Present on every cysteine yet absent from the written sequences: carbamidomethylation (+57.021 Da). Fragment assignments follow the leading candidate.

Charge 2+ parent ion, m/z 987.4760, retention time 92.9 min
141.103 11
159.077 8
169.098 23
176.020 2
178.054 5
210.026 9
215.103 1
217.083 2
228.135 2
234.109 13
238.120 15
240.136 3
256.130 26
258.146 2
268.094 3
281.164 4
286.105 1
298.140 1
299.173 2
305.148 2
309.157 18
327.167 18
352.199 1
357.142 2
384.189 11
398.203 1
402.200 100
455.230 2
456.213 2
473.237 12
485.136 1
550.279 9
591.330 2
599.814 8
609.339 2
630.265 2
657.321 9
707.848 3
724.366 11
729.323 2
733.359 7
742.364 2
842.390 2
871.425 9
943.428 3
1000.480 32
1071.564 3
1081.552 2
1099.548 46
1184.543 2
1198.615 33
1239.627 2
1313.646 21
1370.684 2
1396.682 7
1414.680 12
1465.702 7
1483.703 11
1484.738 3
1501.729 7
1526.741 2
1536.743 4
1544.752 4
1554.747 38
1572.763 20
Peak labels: 234.11 (y3 +SAG), 305.15 (y4 +A), 402.20 (y5 +P), 473.24 (y6 +A), 159.08 (b2 +SA), 258.15 (b3 +V), 609.34 (b6 +ITH), 724.37 (b7 +D), 1000.48 (b9 +FE), 1099.55 (b10 +V), 550.28 (b10++), 1198.62 (b11 +V), 599.81 (b11++), 1313.65 (b12 +D), 657.32 (b12++), 1414.68 (b13 +T), 707.85 (b13++), 1501.73 (b14 +S), 1572.76 (b15 +A), 384.19 (y5-H2O), 455.23 (y6-H2O), 240.14 (b3-H2O), 591.33 (b6-H2O), 1396.68 (b13-H2O), 1483.70 (b14-H2O), 742.36 (b14-H2O++), 1554.75 (b15-H2O), 141.10 (AP-CO internal), 169.10 (AP internal), 215.10 (VD internal), 217.08 (DT internal), 238.12 (SAP-H2O internal), 256.13 (SAP internal), 327.17 (SAPA internal), 352.20 (ITH internal)
Interpretation: SAVITHDFEVVDTSAPASAG 99%
Modified residues: none
Calculated mass: 1972.9378 Da
Cleavages seen: 13 of 19
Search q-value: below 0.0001
Measured neutral mass: 1972.937 Da

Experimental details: Digestion was done with trypsin. Instrument = Q Exactive.